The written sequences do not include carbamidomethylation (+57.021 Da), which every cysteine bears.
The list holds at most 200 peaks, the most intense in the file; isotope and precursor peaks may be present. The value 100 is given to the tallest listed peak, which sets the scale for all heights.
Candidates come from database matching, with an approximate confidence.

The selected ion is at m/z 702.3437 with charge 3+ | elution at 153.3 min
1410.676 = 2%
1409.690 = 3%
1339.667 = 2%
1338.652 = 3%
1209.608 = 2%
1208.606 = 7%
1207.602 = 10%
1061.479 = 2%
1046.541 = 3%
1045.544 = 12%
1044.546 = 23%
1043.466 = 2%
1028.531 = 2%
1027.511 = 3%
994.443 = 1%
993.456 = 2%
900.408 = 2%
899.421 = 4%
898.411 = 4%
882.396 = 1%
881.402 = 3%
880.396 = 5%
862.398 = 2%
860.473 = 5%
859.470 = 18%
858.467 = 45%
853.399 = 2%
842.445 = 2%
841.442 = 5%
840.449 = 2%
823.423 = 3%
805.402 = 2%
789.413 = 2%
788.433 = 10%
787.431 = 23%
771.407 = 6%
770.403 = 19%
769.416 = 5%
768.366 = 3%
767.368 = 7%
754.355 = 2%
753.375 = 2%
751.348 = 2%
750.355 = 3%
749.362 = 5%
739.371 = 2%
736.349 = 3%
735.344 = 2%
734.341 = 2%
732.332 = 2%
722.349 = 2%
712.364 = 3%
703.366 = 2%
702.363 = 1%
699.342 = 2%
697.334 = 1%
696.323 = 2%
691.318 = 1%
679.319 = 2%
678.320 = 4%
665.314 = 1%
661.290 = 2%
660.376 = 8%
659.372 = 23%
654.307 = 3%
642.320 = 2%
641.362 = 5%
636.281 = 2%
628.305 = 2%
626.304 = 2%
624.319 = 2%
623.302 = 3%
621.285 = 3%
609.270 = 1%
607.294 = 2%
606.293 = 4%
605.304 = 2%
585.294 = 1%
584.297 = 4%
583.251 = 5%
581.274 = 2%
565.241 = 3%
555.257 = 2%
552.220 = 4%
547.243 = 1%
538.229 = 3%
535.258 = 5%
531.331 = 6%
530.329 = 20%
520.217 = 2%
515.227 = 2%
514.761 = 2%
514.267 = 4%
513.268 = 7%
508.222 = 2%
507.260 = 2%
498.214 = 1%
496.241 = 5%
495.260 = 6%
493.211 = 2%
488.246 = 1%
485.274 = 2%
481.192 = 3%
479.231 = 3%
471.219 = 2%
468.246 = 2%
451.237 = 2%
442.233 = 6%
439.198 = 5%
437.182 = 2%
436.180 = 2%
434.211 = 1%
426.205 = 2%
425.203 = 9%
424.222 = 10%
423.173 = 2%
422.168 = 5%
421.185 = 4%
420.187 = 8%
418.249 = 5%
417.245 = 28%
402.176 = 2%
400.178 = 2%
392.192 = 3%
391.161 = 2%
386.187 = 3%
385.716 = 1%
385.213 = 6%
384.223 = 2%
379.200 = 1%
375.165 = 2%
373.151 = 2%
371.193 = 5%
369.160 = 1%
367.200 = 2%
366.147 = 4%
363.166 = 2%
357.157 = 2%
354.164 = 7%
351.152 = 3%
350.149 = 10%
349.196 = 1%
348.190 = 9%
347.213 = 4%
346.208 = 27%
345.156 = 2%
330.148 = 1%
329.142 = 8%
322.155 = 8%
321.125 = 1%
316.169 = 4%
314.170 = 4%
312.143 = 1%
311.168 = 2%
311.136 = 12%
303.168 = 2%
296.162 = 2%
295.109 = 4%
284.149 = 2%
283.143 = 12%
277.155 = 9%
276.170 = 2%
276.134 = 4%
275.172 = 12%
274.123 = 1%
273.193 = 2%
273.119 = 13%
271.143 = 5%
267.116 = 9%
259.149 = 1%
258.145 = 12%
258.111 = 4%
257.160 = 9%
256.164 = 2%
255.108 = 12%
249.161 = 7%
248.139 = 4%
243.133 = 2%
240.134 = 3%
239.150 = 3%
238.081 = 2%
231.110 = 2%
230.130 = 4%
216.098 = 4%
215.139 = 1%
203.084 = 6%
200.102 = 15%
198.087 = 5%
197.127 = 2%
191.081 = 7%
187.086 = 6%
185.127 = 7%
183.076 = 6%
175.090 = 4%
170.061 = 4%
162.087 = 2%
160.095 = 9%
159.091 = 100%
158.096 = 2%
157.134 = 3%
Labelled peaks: 275.172 (y2); 346.208 (y3); 417.245 (y4); 530.329 (y5); 659.372 (y6); 787.431 (y7); 858.467 (y8); 1044.546 (y9); 1207.602 (y10); 1338.652 (y11); 1409.690 (y12); 273.119 (b3); 420.187 (b4); 583.251 (b5); 767.368 (b7); 898.411 (b8); 1061.479 (b9); 257.160 (y2-H2O); 258.145 (y2-NH3); 641.362 (y6-H2O); 769.416 (y7-H2O); 770.403 (y7-NH3); 385.213 (y7-H2O 2+); 840.449 (y8-H2O); 841.442 (y8-NH3); 1027.511 (y9-NH3); 753.375 (y13-NH3 2+); 255.108 (b3-H2O); 402.176 (b4-H2O); 565.241 (b5-H2O); 678.320 (b6-H2O); 749.362 (b7-H2O); 880.396 (b8-H2O); 1043.466 (b9-H2O); 392.192 (a4); 555.257 (a5); 157.134 (internal-LA-CO); 175.090 (internal-AM-CO); 185.127 (internal-LA); 198.087 (internal-SQ-H2O); 200.102 (internal-AQ); 203.084 (internal-AM); 215.139 (internal-EL-CO); 216.098 (internal-SQ); 243.133 (internal-EL); 248.139 (internal-QF-CO); 249.161 (internal-YL-CO); 256.164 (internal-LAA); 267.116 (internal-MY-CO); 276.134 (internal-QF); 277.155 (internal-YL); 283.143 (internal-FY-CO); 295.109 (internal-MY); 296.162 (internal-ELA-H2O); 311.136 (internal-FY); 314.170 (internal-ELA); 316.169 (internal-LAM); 322.155 (internal-YW-CO); 329.142 (internal-AQE); 345.156 (internal-SQF-H2O); 348.190 (internal-YLA); 350.149 (internal-YW); 363.166 (internal-SQF); 366.147 (internal-AMY); 371.193 (internal-QEL); 384.223 (internal-LAAQ); 421.185 (internal-YWA); 424.222 (internal-FYL); 439.198 (internal-QFY); 442.233 (internal-AQEL); 479.231 (internal-YLAM); 481.192 (internal-MYW); 495.260 (internal-FYLA); 515.227 (internal-WAQE); 159.091 (immonium W); 160.095 (immonium W 13C); 259.149 (y2-NH3 13C); 274.123 (b3 13C); 284.149 (internal-FY-CO 13C); 312.143 (internal-FY 13C); 330.148 (internal-AQE 13C); 347.213 (y3 13C); 349.196 (internal-YLA 13C); 351.152 (internal-YW 13C); 385.716 (y7-H2O 2+ 13C); 418.249 (y4 13C); 531.331 (y5 13C); 660.376 (y6 13C); 679.319 (b6-H2O 13C); 768.366 (b7 13C); 771.407 (y7-NH3 13C); 788.433 (y7 13C); 842.445 (y8-NH3 13C); 859.470 (y8 13C); 860.473 (y8 13C2); 881.402 (b8-H2O 13C); 899.421 (b8 13C); 1045.544 (y9 13C); 1046.541 (y9 13C2); 1208.606 (y10 13C); 1209.608 (y10 13C2)
Match: GSQFYLAMYWAQELAAQK (confidence 0.99)
PTMs: none; Molecular formula: C98H141N23O27S; Precursor error: +0.2 ppm; Explained intensity: 76%; Taxon: Cupriavidus metallidurans; Order not shown by the fragments: G1-Q3, Q17-K18

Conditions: The specimen is from Cupriavidus metallidurans CH34. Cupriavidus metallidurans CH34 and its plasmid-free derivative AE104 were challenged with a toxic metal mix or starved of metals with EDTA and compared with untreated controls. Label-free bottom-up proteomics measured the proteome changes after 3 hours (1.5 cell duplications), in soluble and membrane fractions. Conditions of this sample: medium: Tris-buffered mineral salt medium with sodium gluconate. Proteolytic enzyme: trypsin. The spectra come from Orbitrap Exploris 480, and fragmentation was by HCD.